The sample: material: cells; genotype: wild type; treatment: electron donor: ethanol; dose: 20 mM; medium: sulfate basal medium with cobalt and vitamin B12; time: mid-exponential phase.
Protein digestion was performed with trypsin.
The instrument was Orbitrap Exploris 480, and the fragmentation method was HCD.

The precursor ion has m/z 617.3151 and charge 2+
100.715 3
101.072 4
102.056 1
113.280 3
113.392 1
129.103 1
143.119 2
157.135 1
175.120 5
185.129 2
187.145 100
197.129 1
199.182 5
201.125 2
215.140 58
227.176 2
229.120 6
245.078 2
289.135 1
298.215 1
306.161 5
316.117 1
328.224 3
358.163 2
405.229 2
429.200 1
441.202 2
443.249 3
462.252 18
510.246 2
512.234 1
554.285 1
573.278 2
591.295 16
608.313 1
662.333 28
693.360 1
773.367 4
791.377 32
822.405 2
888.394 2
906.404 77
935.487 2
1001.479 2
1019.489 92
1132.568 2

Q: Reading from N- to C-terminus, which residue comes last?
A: Arginine, symbol R.

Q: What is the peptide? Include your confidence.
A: TLLDEAEGVMR
Match confidence: 99%
Other contenders: none

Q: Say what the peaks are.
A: E immonium (102.056) | y1 (175.120) | a2 (187.145) | b2-H2O (197.129) | LL-CO internal (199.182) | LD-CO internal (201.125) | b2 (215.140) | LL internal (227.176) | LD internal (229.120) | DE internal (245.078) | y2-NH3 (289.135) | y2 (306.161) | DEA internal (316.117) | b3 (328.224) | LDE internal (358.163) | y3 (405.229) | LDEA internal (429.200) | b4 (443.249) | y4 (462.252) | y9^2+ (510.246) | b5-H2O (554.285) | y5 (591.295) | parent-H2O^2+ (608.313) | y6 (662.333) | y7-H2O (773.367) | y7 (791.377) | y8-H2O (888.394) | y8 (906.404) | y9-H2O (1001.479) | y9 (1019.489) | y10 (1132.568)
Likely co-fragmented peptide: LALLEADVNFK (2+), giving b2 (185.129) | b3 (298.215) | y6 (693.360) | y7 (822.405) | y8 (935.487)